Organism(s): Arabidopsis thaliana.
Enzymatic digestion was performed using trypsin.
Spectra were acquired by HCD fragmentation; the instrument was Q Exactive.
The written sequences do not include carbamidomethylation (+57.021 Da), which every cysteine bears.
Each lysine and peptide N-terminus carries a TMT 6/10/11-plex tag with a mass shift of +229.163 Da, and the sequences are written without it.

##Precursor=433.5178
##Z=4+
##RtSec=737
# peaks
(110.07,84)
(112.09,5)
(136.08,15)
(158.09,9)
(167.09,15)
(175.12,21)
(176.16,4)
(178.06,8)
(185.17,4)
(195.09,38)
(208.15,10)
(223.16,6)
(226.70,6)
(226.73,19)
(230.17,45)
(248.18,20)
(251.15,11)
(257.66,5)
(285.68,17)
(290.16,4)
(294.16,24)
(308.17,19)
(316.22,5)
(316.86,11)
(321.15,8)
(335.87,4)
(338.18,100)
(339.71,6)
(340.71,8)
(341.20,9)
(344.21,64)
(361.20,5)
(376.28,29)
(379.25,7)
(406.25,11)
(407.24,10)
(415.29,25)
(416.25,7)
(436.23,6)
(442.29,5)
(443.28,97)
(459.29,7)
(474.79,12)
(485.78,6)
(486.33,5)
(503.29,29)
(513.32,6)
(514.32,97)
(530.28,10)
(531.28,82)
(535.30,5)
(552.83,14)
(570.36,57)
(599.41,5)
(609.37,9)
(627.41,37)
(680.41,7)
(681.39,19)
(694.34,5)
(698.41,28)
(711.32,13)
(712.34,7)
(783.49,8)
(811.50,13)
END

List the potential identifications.
NVALVGHLQHGK (prob. 0.90)

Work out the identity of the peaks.
Imm-H = 110.07 | GH-CO internal = 167.09 | GH internal = 195.09 | HL-CO internal = 223.16 | tag ion = 230.17 | HL internal = 251.15 | y3 2+ = 285.68 | VGH internal = 294.16 | GHL internal = 308.17 | a1 = 316.22 | y6 3+ = 316.86 | y7 3+ = 335.87 | y4-NH3 2+ = 341.20 | b1 = 344.21 | y1 = 376.28 | y5 2+ = 406.25 | LVGH internal = 407.24 | a2 = 415.29 | GHLQ internal = 436.23 | b2 = 443.28 | y6 2+ = 474.79 | y7 2+ = 503.29 | b3 = 514.32 | y8 2+ = 552.83 | y3 = 570.36 | a4 = 599.41 | y9 2+ = 609.37 | b4 = 627.41 | y4-H2O = 680.41 | y4-NH3 = 681.39 | y4 = 698.41 | b6 = 783.49 | y5 = 811.50

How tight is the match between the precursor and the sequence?
The mass error is +3.7 ppm, as the calculated m/z is 433.5162.

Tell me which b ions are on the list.
b1, b2, b3, b4 and b6.